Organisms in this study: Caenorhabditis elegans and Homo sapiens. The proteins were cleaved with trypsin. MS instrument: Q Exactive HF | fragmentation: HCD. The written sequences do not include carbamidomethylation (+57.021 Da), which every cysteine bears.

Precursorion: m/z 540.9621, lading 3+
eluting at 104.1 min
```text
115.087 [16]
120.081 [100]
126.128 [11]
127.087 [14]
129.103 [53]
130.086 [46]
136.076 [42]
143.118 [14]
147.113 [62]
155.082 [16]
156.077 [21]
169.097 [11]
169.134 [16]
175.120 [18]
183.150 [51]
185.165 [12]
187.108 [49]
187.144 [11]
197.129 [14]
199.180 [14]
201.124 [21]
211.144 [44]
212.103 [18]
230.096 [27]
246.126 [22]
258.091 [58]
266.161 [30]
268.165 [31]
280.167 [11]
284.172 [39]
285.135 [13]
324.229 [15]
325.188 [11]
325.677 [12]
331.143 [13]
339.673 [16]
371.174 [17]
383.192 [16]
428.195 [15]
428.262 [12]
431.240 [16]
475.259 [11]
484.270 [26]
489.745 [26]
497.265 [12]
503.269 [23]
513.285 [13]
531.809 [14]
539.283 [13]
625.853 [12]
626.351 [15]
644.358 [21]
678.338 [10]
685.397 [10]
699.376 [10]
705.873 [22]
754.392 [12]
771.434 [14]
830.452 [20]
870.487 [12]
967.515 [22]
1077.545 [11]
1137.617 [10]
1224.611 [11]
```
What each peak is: 120.081 = imm. F; 129.103 = y1-H2O; 130.086 = y1-NH3; 147.113 = y1; 183.150 = a2; 211.144 = b2; 266.161 = y2-H2O; 284.172 = y2; 331.143 = internal CIG; 371.174 = b3; 428.195 = internal PCIG; 431.240 = y3; 503.269 = y13+++; 513.285 = y4-NH3; 625.853 = y11++; 626.351 = y11++ iso1; 644.358 = y5; 678.338 = internal PCIGLH; 705.873 = y12++; 754.392 = y13++; 830.452 = y7; 967.515 = y8; 1137.617 = y10
Proposed peptide: IPCIGLHSVNVFHK (near certain)
Formula: C74H117N21O18S
Mass error: +2.4 ppm
Intensity explained: 48%
Bonds covered: 10 of 13
Measured neutral mass: 1619.864 Da
Stretches of unproven order: G5-L6, S8-V9, N10-V11